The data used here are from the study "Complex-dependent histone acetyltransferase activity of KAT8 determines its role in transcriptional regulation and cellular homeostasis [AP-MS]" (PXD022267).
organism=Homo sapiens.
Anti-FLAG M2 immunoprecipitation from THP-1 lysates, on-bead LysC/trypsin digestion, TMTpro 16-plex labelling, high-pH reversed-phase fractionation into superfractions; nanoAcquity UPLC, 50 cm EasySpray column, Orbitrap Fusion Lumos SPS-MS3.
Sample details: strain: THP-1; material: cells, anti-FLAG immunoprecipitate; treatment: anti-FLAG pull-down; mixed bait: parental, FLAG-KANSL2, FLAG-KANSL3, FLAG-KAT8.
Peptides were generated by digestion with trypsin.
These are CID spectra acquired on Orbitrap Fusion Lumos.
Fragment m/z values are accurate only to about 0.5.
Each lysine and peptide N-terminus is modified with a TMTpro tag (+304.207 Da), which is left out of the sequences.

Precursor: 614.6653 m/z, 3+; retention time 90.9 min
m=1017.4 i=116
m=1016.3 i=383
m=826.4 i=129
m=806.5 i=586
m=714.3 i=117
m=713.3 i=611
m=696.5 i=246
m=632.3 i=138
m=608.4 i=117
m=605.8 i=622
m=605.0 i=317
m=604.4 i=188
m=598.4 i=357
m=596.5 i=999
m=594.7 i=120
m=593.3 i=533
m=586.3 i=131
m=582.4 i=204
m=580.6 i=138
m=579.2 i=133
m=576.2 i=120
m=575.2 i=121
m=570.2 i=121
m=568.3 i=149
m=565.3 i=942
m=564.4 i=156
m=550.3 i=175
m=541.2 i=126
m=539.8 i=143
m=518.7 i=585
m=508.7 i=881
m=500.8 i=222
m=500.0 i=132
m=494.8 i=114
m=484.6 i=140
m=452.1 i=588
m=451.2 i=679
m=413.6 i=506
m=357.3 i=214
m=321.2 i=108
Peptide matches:
1. GDVDDPLLDM[Oxidation]K (secure, 99%)
Intensity explained: 51%; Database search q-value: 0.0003; Taxon: Homo sapiens; Neutral mass: 1840.974 Da
Interpreted peaks: 357.3 = y(3)^2 | 413.6 = y(4)^2 | 451.2 = y(1) | 508.7 = b(7)^2 | 518.7 = y(6)^2 | 565.3 = b(8)^2 | 598.4 = y(2) | 696.5 = b(10)^2 | 713.3 = y(3) | 714.3 = y(3)+i | 806.5 = b(5) | 826.4 = y(4) | 1016.3 = b(7) | 1017.4 = b(7)+i